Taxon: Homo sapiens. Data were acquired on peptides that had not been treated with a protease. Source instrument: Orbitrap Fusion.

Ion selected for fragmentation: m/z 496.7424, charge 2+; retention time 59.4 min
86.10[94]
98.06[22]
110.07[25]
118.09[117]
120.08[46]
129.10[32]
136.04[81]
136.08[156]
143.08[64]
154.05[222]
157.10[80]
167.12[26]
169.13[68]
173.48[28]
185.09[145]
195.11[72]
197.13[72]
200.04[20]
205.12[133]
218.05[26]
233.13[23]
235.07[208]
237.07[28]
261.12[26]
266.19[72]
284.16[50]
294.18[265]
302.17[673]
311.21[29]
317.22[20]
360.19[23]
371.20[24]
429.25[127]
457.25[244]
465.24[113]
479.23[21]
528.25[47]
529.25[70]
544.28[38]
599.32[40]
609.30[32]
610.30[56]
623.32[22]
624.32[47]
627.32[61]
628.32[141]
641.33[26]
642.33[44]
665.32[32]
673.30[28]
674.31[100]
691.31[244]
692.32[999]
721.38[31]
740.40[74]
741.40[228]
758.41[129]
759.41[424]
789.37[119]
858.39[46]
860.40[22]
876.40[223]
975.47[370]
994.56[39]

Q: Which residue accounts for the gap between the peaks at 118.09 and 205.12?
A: The distance between the peaks is 87.03, which fits the residue mass of serine (S), 87.03.

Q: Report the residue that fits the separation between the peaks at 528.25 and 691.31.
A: The step is 163.06; tyrosine (Y) has residue mass 163.06 and matches it.

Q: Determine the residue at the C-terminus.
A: Valine, i.e. V.

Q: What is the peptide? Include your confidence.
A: SM[Oxidation]PPVYPSV [0.99]

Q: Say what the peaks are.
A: 302.17 y3, 294.18 int(PPV), 457.25 int(PPVY), 691.31 b6, 235.07 b2, 136.08 immonium Y, 205.12 y2, 758.41 y7, 118.09 y1, 465.24 y4, 740.40 y7-H2O, 627.32 b6-CH4SO, 284.16 y3-H2O, 528.25 b5, 544.28 int(PVYPS), 673.30 b6-H2O, 641.33 int(PPVYPS), 360.19 int(PVY)

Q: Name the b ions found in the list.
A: b2, b5 and b6.